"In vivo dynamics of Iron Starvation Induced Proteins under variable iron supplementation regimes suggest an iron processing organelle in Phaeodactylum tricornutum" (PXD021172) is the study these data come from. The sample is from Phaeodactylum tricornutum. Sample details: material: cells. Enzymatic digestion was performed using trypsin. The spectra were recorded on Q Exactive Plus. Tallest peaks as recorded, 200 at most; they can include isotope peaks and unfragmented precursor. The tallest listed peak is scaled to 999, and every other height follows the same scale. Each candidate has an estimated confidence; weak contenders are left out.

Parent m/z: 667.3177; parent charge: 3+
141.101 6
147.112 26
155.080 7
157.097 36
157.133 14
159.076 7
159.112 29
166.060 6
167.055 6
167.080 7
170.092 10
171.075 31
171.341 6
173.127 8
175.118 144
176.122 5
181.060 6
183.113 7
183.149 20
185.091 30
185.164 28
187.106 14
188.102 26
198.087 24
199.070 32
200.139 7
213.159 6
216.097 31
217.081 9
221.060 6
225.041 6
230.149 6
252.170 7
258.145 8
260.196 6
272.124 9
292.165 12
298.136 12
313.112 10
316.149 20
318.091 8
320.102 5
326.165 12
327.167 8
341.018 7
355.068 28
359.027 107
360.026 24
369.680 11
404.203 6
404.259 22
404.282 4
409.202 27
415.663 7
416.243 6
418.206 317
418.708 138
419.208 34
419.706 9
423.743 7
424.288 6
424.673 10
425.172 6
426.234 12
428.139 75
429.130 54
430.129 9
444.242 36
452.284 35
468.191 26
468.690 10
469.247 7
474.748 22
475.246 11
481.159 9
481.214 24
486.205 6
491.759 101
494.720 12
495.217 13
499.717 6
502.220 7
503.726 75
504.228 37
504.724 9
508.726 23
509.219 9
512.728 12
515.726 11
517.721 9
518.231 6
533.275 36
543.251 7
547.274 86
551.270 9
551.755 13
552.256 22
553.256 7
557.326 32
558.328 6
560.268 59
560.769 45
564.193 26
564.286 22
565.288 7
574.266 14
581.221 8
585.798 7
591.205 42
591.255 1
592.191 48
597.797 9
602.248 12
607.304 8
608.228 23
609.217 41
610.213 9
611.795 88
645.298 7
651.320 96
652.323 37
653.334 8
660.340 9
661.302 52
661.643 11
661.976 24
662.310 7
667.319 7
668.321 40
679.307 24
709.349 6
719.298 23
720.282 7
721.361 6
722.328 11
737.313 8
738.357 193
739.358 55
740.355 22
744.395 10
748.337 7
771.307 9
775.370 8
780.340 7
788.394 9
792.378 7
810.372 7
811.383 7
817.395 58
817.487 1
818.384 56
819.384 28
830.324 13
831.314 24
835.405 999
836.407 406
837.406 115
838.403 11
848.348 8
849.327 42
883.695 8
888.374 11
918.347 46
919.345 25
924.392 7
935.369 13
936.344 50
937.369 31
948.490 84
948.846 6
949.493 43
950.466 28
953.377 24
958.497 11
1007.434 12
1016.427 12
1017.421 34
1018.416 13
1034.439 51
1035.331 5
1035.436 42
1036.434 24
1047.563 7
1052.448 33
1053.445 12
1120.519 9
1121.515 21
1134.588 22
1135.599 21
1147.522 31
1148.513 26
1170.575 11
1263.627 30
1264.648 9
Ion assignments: int. PS-CO = 157.097, int. SV-CO = 159.112, int. PS-H2O = 167.080, y1 = 175.118, y1 isotope = 176.122, int. PS = 185.091, int. VL-CO = 185.164, int. SV = 187.106, a2 = 188.102, b2-H2O = 198.087, b2-NH3 = 199.070, int. VL = 213.159, b2 = 216.097, int. ES = 217.081, int. TK = 230.149, int. KE = 258.145, int. PSS = 272.124, int. YK = 292.165, int. ESV-H2O = 298.136, b3-H2O = 313.112, int. ESV = 316.149, int. SDD = 318.091, y5^2+ = 326.165, y6^2+ = 369.680, y3 = 404.259, y7-H2O^2+ = 409.202, y7^2+ = 418.206, y7^2+ isotope = 418.708, y7^2+ 2nd isotope = 419.208, y7^2+ 3rd isotope = 419.706, b7-H2O^2+ = 424.673, b7-H2O^2+ isotope = 425.172, b4-H2O = 428.139, int. KESV = 444.242, b8-H2O^2+ = 468.191, b8-H2O^2+ isotope = 468.690, y8^2+ = 474.748, y8^2+ isotope = 475.246, b9-H2O^2+ = 517.721, y4 = 564.286, y4 isotope = 565.288, b10-H2O^2+ = 574.266, a5 = 581.221, b5-H2O = 591.205, b5-NH3 = 592.191, b5 = 609.217, y5 = 651.320, y5 isotope = 652.323, parent^3+ = 667.319, b6-H2O = 719.298, b6-NH3 = 720.282, b6 = 737.313, y6 = 738.357, y6 isotope = 739.358, y6 2nd isotope = 740.355, y7-H2O = 817.395, y7-NH3 = 818.384, y7-NH3 isotope = 819.384, y7 = 835.405, y7 isotope = 836.407, y7 2nd isotope = 837.406, y7 3rd isotope = 838.403, b7-H2O = 848.348, b7-NH3 = 849.327, b8-H2O = 935.369, b8-NH3 = 936.344, y8 = 948.490, y8 isotope = 949.493, b8 = 953.377, b9-H2O = 1034.439, b9-H2O isotope = 1035.436, b9-H2O 2nd isotope = 1036.434, y9 = 1047.563, b9 = 1052.448, b9 isotope = 1053.445, y10 = 1134.588, y10 isotope = 1135.599, b10-H2O = 1147.522, y11 = 1263.627
Putative peptide: QSDDYKESVLPSSC[+57.0215]TKR 99%
Chemical formula: C82H134N24O32S
Calculated monoisotopic mass: 1998.9317 Da
Explained intensity: 67%
Cleavages seen: 12 of 16
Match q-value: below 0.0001
Observed mass: 1998.931 Da
Stretches of unproven order: Q1-S2, D3-Y5, T15-K16